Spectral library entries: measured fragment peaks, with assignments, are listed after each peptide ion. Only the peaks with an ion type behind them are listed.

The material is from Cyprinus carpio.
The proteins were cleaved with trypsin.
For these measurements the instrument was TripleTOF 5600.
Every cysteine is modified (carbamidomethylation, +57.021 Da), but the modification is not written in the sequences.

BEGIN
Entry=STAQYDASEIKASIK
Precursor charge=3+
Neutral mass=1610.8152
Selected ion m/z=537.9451
101.07  12 imm Q
129.10  31 y1-H2O
130.09  11 y1-NH3
136.08  19 imm Y
147.11  16 y1
161.09  42 a2
171.08  43 b2-H2O
189.09  37 b2
200.10  39 internal-AQ
242.11  37 b3-H2O
260.20  6 y2
264.13  11 internal-QY-CO
279.10  19 internal-YD
292.13  6 internal-QY
347.23  18 y3
350.13  14 internal-YDA
363.17  6 internal-AQY
388.19  10 b4
400.26  16 y4-H2O
418.26  41 y4
438.27  15 y8^2
473.79  29 y9^2
475.26  6 y13^3
478.19  7 internal-AQYD
528.35  6 y5-H2O
531.30  34 y10^2
531.95  13 prec-H2O^3
546.36  43 y5
612.83  92 y11^2
659.44  57 y6
668.35  26 y12-NH3^2
676.86  26 y12^2
712.38  80 y13^2
770.47  11 y7-H2O
788.49  31 y7
875.52  92 y8
928.56  9 y9-H2O
946.56  62 y9
1043.57  9 y10-H2O
1061.58  89 y10
1206.64  11 y11-H2O
1224.65  100 y11
1334.69  46 y12-H2O
END
Probability: 99%